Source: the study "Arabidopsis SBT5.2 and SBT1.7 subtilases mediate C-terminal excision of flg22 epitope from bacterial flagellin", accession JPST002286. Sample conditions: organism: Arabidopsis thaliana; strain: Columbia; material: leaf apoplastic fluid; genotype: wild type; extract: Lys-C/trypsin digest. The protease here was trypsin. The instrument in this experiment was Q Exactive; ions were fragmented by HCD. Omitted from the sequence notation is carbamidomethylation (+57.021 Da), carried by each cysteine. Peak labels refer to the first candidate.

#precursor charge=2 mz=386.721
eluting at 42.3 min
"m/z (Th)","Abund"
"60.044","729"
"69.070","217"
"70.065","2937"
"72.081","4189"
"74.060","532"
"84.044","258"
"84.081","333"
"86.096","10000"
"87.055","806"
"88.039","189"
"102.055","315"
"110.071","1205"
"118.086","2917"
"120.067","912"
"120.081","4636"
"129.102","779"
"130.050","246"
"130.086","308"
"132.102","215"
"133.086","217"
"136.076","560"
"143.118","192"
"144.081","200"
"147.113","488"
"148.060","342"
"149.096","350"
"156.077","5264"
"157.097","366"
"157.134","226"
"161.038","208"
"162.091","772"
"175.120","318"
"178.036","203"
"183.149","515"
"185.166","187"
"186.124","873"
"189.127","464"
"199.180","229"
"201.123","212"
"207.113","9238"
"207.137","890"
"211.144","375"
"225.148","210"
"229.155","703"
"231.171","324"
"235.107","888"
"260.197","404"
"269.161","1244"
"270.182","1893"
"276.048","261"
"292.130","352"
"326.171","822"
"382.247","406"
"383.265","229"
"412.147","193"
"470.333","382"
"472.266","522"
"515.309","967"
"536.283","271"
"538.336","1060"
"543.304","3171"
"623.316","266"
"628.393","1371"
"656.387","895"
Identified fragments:
- 156.077: y(1)
- 269.161: y(2)
- 382.247: y(3)
- 538.336: y(5)
- 235.107: b(2)
- 292.130: b(3)
- 60.044: a(1)
- 207.113: a(2)
- 129.102: internal-GV-CO
- 157.097: internal-GV
- 270.182: internal-GVL
- 383.265: internal-GVLI
- 72.081: imm. V
- 86.096: imm. L/I
- 110.071: imm. H
- 120.081: imm. F
Top hit: SFGVLIH (85%) or something else (15%)
Modified residues: none | Elemental formula: C37H57N9O9 | Calculated mass: 771.4279 Da | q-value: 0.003 | Neutral mass: 771.427 Da | Specificity: one end was not made by the enzyme | Order not shown by the fragments: S1-F2